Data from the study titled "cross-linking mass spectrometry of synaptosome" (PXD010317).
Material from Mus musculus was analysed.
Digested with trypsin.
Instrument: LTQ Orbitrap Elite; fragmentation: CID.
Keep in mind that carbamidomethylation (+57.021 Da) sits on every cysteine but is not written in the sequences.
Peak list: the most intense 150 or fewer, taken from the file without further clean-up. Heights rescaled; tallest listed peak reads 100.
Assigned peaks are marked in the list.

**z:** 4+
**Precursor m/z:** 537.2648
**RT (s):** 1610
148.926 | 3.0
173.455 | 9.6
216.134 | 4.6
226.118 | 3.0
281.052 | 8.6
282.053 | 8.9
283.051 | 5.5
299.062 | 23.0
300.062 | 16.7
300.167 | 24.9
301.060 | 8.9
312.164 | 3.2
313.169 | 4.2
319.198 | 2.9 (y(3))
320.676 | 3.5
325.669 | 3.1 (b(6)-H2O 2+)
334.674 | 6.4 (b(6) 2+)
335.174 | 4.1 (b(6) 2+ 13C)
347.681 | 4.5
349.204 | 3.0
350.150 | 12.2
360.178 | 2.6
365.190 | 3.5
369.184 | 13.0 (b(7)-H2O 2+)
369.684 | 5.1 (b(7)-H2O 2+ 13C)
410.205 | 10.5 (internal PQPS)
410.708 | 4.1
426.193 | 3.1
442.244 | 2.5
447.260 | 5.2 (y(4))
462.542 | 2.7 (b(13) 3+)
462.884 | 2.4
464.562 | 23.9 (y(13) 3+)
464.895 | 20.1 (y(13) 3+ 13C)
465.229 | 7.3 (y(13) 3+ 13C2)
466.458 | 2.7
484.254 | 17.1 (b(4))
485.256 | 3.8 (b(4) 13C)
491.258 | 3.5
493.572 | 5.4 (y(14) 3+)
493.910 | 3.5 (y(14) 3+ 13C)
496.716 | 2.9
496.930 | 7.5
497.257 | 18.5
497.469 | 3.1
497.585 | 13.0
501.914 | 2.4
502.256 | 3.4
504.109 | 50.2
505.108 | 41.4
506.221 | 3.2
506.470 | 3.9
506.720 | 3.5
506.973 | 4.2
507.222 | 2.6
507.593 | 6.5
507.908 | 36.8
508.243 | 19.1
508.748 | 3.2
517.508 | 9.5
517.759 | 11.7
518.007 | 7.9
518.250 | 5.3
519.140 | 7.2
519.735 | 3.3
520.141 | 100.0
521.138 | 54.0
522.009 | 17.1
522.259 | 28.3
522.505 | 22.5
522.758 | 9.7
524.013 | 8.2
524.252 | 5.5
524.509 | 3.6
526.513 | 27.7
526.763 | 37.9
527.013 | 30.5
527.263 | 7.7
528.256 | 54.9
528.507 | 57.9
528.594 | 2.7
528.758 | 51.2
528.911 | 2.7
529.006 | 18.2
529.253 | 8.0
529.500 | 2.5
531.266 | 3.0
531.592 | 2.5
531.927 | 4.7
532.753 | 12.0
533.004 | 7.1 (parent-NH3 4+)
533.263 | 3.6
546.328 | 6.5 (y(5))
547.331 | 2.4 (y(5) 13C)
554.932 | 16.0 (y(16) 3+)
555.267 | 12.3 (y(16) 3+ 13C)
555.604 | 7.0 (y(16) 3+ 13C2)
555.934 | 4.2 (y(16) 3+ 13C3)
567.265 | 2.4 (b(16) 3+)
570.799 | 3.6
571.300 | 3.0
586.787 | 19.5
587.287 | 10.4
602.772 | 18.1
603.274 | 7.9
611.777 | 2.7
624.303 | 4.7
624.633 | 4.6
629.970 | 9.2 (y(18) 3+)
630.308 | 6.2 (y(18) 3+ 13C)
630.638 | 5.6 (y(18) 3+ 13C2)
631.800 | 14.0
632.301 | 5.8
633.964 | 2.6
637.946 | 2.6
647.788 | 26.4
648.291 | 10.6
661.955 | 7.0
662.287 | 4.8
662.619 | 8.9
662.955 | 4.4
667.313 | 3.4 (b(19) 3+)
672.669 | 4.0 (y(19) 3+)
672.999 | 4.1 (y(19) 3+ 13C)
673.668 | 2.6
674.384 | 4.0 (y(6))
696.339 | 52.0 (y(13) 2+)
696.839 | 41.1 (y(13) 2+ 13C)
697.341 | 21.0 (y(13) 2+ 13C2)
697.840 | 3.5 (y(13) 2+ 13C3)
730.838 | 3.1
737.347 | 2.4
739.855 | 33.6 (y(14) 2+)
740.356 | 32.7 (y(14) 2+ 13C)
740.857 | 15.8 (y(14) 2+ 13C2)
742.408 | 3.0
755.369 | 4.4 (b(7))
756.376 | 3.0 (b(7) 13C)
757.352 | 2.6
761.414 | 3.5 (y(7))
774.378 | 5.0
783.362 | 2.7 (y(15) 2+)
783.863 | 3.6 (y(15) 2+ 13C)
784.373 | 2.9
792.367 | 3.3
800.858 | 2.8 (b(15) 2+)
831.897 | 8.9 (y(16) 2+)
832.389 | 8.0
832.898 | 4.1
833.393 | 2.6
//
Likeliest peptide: [Carbamyl]-SKPQPSSPGHHDSSQVQATK - speculative / SK[Carbamyl]PQPSSPGHHDSSQVQATK - speculative
The doubt is over which residue is modified.